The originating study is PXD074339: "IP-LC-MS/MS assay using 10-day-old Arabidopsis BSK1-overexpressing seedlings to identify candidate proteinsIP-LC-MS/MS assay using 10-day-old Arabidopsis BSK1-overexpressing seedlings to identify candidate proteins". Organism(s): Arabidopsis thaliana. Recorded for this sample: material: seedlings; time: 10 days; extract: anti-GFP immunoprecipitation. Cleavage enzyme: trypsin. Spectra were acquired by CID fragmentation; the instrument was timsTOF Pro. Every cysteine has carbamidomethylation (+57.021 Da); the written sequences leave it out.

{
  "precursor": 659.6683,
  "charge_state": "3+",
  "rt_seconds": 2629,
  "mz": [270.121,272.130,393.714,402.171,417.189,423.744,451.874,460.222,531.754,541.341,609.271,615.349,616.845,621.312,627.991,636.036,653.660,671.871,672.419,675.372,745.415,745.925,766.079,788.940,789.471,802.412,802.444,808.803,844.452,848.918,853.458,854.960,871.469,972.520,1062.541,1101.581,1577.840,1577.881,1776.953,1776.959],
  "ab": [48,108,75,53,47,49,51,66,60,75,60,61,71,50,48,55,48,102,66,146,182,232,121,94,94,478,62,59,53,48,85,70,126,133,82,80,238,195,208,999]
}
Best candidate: AEAESFLKEGIQEQLER
How sure: probable, 90%
Chemical formula: C85H137N23O31 | Error: -1.0 ppm | Share of listed intensity explained: 33% | Bond coverage: 9 of 16 | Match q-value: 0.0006 | From protein: ATP synthase subunit alpha, chloroplastic (atpA, P56757) | Species: Arabidopsis thaliana | Precursor neutral mass: 1975.983 Da | Peptide ends: one end was not made by the enzyme
Fragment matches:
- 802.412: y6
- 972.520: y8
- 1101.581: y9
- 671.871: y11²⁺
- 745.415: y12²⁺
- 788.940: y13²⁺
- 853.458: y14²⁺
- 1776.953: y15
- 272.130: b3
- 531.754: b10²⁺
- 844.452: y14-H2O²⁺
- 653.660: precursor-H2O³⁺